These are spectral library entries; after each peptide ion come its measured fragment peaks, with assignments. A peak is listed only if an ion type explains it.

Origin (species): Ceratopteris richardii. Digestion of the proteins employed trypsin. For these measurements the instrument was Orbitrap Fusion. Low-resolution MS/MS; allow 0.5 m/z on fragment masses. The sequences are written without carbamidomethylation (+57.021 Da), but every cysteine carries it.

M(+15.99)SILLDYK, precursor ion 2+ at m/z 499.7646
310.1	26	y2
348.1	16	b3
425.1	12	y3
443.1	16	b4-18
490.4	100	precursor-18^2
538.2	12	y4
651.2	25	y5
689.2	16	b6
Confidence: 98%

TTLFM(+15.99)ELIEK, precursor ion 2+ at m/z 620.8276
298.2	6	b3-18
307.0	15	y5-18^2
389.1	7	y3
435.1	6	a4
502.2	8	y4
519.5	22	y8^2
611.9	100	precursor-18^2
778.1	12	y6
852.2	10	b7
925.3	27	y7
926.3	12	y7 isotope
1038.3	12	y8
1039.3	8	y8 isotope
Confidence: 99%

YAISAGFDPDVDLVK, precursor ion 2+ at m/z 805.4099
631.9	12	y12^2
688.6	19	y13^2 or y6
710.4	15	b7
785.4	48	y7
900.4	44	y8
901.4	19	y8 isotope
1037.6	13	b10
1047.6	29	y9
1048.5	17	y9 isotope
1104.5	100	y10
1105.5	32	y10 isotope
1175.6	18	y11
1176.6	12	y11 isotope
1262.6	45	y12
Confidence: 99%

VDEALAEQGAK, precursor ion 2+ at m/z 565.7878
414.9	29	b4
458.9	43	y9^2
528.0	24	b5
532.1	77	y5
599.3	24	b6
603.2	100	y6
604.3	24	y6 isotope
716.4	53	y7
787.4	35	y8
984.3	31	b10
Confidence: 99%